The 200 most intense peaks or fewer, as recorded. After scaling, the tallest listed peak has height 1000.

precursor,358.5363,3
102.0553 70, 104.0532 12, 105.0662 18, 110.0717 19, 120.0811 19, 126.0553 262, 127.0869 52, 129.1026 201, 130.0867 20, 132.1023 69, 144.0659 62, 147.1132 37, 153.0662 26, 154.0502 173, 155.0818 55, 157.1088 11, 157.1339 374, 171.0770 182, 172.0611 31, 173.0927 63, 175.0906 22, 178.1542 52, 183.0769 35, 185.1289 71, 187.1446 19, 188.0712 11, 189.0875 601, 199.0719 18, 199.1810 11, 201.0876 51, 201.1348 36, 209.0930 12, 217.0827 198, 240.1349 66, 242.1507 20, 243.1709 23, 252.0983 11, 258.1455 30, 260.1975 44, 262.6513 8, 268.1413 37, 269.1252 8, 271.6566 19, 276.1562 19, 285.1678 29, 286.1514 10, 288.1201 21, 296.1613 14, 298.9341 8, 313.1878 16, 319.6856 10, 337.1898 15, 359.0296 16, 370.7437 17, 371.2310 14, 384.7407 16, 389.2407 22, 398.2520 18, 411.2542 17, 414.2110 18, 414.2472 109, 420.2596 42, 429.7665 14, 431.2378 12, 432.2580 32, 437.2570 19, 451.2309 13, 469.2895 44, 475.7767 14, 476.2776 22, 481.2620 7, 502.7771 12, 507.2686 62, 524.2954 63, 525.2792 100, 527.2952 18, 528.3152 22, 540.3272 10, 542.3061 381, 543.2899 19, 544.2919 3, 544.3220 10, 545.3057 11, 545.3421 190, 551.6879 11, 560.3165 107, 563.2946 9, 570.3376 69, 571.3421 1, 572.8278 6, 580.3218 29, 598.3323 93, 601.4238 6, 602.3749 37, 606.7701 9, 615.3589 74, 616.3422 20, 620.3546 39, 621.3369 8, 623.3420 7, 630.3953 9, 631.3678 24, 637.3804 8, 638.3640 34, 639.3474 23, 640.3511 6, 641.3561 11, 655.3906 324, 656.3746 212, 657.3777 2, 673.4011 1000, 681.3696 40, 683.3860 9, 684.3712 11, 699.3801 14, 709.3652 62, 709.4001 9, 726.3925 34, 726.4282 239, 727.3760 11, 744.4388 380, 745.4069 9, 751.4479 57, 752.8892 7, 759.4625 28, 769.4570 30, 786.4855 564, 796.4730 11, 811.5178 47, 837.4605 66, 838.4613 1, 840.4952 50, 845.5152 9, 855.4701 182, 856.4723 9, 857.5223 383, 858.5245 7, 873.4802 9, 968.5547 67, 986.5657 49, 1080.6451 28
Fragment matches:
| m/z | ion |
|---|---|
| 132.1023 | y1 +I |
| 260.1975 | y2 +K |
| 389.2407 | y3 +E |
| 545.3421 | y4 +R |
| 673.4011 | y5 +Q |
| 786.4855 | y6 +L |
| 857.5223 | y7 +A |
| 986.5657 | y8 +E |
| 217.0827 | b2 +SE |
| 288.1201 | b3 +A |
| 243.1709 | y2-NH3 |
| 371.2310 | y3-H2O |
| 528.3152 | y4-NH3 |
| 655.3906 | y5-H2O |
| 656.3746 | y5-NH3 |
| 769.4570 | y6-NH3 |
| 384.7407 | y6-H2O++ |
| 840.4952 | y7-NH3 |
| 420.2596 | y7-H2O++ |
| 968.5547 | y8-H2O |
| 199.0719 | b2-H2O |
| 189.0875 | a2 |
| 157.1339 | int. AL-CO |
| 173.0927 | int. EA-CO |
| 183.0769 | int. EA-H2O |
| 185.1289 | int. AL |
| 201.0876 | int. EA |
| 240.1349 | int. EK-H2O |
| 242.1507 | int. LQ |
| 258.1455 | int. EK |
| 268.1413 | int. RE-H2O |
| 285.1678 | int. QR |
| 286.1514 | int. RE |
| 313.1878 | int. ALQ |
| 398.2520 | int. LQR |
| 414.2110 | int. QRE |
| 414.2472 | int. REK |
| 469.2895 | int. ALQR |
| 527.2952 | int. LQRE |
| 542.3061 | int. QREK |
| 102.0553 | imm E |
| 657.3777 | y5-NH3 isotope |
| 858.5245 | y7 isotope |
First choice: SEALQREKI (prob. 99%)
PTMs: none; Theoretical neutral mass: 1072.5877 Da; Precursor error: -0.6 ppm; Backbone bonds with an ion: 8 of 8; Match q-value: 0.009; From protein: Interferon-induced GTP-binding protein Mx1 (MX1, P20591); Residues: 293-301

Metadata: This sample is of Homo sapiens origin. Peptides analyzed as is, no protease digest. The measurements were made on Q Exactive HF.